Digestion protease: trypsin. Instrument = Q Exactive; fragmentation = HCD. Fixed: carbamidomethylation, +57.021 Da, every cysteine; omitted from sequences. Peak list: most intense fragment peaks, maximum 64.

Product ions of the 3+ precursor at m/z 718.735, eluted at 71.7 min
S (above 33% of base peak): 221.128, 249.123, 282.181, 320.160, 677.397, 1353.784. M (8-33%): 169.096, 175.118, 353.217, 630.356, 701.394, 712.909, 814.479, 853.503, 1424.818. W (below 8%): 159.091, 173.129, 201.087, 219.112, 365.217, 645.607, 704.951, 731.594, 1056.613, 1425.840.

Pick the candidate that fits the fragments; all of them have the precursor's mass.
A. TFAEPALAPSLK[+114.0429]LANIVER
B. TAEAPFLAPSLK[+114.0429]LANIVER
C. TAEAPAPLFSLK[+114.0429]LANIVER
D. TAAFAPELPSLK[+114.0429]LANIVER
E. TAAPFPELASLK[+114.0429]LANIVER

(A)

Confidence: 99%
Peak assignments:
m/z 175.118: y1+
m/z 630.356: y5+
m/z 701.394: y6+
m/z 814.479: y7+
m/z 1056.613: y8+
m/z 1353.784: y11+
m/z 677.397: y11++
m/z 1424.818: y12+
m/z 712.909: y12++
m/z 853.503: y15++
m/z 249.123: b2+
m/z 320.160: b3+
m/z 221.128: a2+
m/z 169.096: int(PA)
m/z 201.087: int(AE)
m/z 219.112: int(FA)
m/z 282.181: int(PAL)
m/z 353.217: int(PALA)